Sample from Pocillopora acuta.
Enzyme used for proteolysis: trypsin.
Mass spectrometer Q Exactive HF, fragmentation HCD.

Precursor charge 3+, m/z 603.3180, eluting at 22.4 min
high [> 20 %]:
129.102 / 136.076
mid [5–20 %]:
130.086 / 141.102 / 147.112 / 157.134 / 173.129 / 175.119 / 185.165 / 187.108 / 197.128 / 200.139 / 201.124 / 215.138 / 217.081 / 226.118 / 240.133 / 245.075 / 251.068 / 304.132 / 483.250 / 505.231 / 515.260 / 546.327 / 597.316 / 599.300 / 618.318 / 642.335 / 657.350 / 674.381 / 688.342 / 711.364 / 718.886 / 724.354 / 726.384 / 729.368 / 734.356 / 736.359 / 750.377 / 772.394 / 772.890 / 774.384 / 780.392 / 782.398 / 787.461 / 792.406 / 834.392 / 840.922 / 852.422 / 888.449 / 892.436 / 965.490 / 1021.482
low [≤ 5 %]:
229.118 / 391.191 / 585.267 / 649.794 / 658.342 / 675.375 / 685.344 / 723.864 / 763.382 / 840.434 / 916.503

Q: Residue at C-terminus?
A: Lysine (K).

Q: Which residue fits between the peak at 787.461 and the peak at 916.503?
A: Observed 129.042, residue mass 129.043, matched to glutamate (E).

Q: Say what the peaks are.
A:
y1+	147.112
y5+	546.327
y6+	674.381
y7+	787.461
y8+	916.503
y15++	840.434
b2+	200.139
b6+	642.335
b7+	729.368
b8+	892.436
b9+	1021.482
y1-H2O+	129.102
y1-NH3+	130.086
y6-NH3+	657.350
b7-H2O+	711.364
b12-H2O++	658.342
precursor-H2O+++	597.316
imm(Y)	136.076

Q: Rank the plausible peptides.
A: {"KAEAELSYELQAAKEK": "firm"}

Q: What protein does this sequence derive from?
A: Band 7 domain-containing protein (pdam_00024006, A0A3M6TWG3, Pocillopora damicornis), residues 281 to 296 (shared; other genes: 1).

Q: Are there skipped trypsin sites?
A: 2 skipped, after K1 and K14.

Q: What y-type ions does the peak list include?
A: y1, y5, y6, y7, y8 and y15.